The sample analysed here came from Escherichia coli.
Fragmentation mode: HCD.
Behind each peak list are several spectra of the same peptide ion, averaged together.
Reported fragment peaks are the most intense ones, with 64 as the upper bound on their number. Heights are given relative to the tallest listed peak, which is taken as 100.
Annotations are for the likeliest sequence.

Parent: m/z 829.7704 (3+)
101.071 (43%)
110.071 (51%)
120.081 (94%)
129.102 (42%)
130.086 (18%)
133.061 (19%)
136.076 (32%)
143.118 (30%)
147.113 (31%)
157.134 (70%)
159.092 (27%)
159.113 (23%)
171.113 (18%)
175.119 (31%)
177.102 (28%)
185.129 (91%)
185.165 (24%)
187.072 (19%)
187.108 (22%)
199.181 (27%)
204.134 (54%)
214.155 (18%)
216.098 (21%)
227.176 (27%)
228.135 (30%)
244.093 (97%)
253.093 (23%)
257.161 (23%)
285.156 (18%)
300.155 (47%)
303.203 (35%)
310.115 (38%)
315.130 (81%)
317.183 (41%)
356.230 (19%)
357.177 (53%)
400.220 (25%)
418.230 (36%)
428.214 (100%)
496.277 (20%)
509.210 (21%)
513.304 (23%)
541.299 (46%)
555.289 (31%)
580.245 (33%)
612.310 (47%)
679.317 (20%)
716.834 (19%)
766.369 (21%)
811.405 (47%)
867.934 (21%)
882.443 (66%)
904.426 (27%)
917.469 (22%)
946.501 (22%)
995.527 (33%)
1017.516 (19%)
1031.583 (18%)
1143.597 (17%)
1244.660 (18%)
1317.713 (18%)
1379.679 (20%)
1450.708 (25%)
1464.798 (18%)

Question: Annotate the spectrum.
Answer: [(147.113, "y1 +K"), (204.134, "y2 +G"), (303.203, "y3 +V"), (904.426, "y9"), (1017.516, "y10 +I"), (1379.679, "y13 +NTF"), (1450.708, "y14 +A"), (867.934, "y18(2+)"), (917.469, "y19(2+) +V"), (185.129, "b2 +IA"), (300.155, "b3 +D"), (428.214, "b4 +Q"), (541.299, "b5 +L"), (129.102, "y1-H2O"), (130.086, "y1-NH3"), (187.108, "y2-NH3"), (157.134, "a2"), (400.220, "a4"), (513.304, "a5"), (228.135, "internal GGI"), (285.156, "internal GGGI"), (315.130, "internal ADQ"), (357.177, "internal DQL"), (101.071, "imm. Q"), (110.071, "imm. H"), (120.081, "imm. F")]

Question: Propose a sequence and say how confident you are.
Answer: IADQLIVGGGIANTFIAAQGHDVGK with a sodium ion in place of a proton (+21.982 Da) (unlocalised)
Conf.: confident
Close rivals: none